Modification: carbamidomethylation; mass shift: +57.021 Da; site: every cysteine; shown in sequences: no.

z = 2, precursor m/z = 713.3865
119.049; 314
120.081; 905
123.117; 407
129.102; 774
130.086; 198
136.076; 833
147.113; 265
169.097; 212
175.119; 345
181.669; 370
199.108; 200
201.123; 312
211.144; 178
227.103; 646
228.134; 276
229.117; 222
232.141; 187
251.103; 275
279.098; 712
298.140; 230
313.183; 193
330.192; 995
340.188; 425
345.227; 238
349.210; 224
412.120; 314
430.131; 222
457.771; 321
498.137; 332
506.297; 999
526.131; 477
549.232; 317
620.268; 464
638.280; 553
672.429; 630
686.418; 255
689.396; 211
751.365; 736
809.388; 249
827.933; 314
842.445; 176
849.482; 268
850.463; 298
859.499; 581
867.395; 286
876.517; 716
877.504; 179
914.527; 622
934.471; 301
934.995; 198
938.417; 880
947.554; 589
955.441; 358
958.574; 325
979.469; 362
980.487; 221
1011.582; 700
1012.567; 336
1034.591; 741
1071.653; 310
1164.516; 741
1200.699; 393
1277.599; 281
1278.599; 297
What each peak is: y1 at 147.113, y3 at 349.210, y6 at 672.429, y8 at 876.517, y9 at 947.554, y10 at 1034.591, b2 at 279.098, y1-H2O at 129.102, y1-NH3 at 130.086, y8-NH3 at 859.499, a2 at 251.103, imm. F at 120.081, imm. Y at 136.076
Rank 1: YDLSAGFPLLTTK
Estimated probability: 99%
Modifications: none
Mass error: +2.3 ppm
Explained intensity: 28%
Cleavages seen: 7 of 12
From protein: Thymidylate synthase ThyA (thyA, P9WFR9)
Position in protein: 39-51
Organism: Mycobacterium tuberculosis
Neutral mass: 1424.758 Da

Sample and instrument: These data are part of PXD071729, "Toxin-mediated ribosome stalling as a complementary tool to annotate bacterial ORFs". Source organism: Mycobacterium tuberculosis H37Rv. The protease used was trypsin. Instrument used: Orbitrap Eclipse.